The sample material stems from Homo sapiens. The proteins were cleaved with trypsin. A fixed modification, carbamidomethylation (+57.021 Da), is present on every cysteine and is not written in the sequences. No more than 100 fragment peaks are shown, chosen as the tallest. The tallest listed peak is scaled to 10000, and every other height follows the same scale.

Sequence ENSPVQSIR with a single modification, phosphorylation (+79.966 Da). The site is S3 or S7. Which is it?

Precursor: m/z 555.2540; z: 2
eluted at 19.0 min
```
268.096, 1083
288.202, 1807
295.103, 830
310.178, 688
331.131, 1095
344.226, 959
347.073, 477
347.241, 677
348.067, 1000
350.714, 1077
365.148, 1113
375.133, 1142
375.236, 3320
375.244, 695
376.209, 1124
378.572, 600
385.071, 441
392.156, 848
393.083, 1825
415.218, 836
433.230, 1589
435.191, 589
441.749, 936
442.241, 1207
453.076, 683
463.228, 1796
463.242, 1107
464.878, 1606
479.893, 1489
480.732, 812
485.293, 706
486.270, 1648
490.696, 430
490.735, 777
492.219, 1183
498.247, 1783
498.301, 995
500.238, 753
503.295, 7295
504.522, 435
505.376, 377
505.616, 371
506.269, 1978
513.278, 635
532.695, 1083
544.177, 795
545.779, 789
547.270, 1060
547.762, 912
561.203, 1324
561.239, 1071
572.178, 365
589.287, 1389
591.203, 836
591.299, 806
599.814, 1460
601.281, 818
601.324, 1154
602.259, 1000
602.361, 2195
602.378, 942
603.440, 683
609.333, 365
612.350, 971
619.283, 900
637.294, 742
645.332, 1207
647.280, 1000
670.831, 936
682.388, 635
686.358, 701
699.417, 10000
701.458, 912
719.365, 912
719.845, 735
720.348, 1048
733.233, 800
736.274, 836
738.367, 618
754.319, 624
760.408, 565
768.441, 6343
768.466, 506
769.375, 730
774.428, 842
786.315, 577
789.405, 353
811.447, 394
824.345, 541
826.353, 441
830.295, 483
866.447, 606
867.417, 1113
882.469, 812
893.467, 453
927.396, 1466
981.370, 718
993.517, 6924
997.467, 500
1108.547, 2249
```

Ion(s) y_3 at 375.236, y_4 at 503.295 and y_6 at 699.417: match for S3, no match for S7. Modified at S3: ENS(ph)PVQSIR.

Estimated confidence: confident
Ion assignments:
288.20: y_2
375.24: y_3
503.30: y_4
602.36: y_5
699.42: y_6
490.74: y_8++
486.27: y_4-NH3
682.39: y_6-NH3
768.44: y_7-H3PO4
882.47: y_8-H3PO4
441.75: y_8-H3PO4++
393.08: b_3-H2O
637.29: b_6-H3PO4
506.27: precursor-H3PO4++